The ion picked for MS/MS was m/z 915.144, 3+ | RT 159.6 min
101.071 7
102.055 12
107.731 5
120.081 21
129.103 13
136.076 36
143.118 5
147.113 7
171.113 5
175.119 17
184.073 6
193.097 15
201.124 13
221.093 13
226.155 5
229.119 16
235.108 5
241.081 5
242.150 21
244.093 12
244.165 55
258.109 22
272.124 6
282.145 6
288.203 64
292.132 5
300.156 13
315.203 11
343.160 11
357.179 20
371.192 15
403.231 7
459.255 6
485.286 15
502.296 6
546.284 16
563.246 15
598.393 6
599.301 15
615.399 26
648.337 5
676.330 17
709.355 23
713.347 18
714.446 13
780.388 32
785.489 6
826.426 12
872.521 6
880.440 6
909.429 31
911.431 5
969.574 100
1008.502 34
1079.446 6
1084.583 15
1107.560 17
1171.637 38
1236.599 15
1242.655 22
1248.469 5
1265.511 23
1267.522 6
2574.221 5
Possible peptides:
* GYAGDVLPTTALDNLASDPSAVLVDIR | very high
Elemental formula: C120H195N31O42; Theoretical neutral mass: 2742.4076 Da; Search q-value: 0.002; Protein match: Rhodanese domain-containing protein (D9Q98_001327, A0A9D4TZV5); Order not fixed by the main ion series: G1-Y2, G4-V6, P8-A16, S17-D18, V22-L23
Fragment assignments: Imm-Y (136.08), y1 (175.12), a2 (193.10), b2 (221.09), int AGD (244.09), int GDV (272.12), int PTT-H2O (282.15), y2 (288.20), b3 (292.13), int PTT (300.16), int LDN (343.16), int PTTA (371.19), y3 (403.23), y9++ (485.29), y4 (502.30), b6 (563.25), int PTTALD (599.30), a7 (648.34), b7 (676.33), y6 (714.45), y7 (785.49), y8 (872.52), y9 (969.57), y11 (1171.64)

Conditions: The sample was obtained from Chlorella vulgaris. Experimental condition: material: whole cells; treatment: spark discharge; extract: pellet; time: directly processed. For digestion, trypsin was used. Acquired on Q Exactive with HCD.